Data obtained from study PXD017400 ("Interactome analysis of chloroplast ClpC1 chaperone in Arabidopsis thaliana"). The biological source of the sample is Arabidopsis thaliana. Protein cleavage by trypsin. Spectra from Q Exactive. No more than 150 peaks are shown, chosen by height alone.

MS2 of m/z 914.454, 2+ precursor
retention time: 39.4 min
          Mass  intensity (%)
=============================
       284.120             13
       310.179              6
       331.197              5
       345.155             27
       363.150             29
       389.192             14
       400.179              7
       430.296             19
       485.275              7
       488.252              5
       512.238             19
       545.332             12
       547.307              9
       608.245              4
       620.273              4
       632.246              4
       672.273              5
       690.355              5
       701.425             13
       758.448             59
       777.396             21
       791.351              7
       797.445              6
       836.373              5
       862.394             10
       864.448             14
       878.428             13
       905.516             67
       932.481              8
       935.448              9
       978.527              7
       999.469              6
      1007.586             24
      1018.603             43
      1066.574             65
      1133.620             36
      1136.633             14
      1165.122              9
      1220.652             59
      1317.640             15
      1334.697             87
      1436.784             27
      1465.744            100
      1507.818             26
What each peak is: 430.296 (y4) | 545.332 (y5 +D) | 701.425 (y7 +GV) | 758.448 (y8 +G) | 905.516 (y9 +F) | 1018.603 (y10 +L) | 1133.620 (y11 +D) | 1220.652 (y12 +S) | 1334.697 (y13 +N) | 1465.744 (y14 +M) | 608.245 (b5) | 345.155 (b3-H2O)
Putative peptide: FSQMNSDLFGGVDAIVK (high)
PTMs: none | Elemental formula: C81H126N20O26S | Matched intensity: 56% | Cleavages seen: 10 of 16 | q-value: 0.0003 | Neutral mass: 1826.893 Da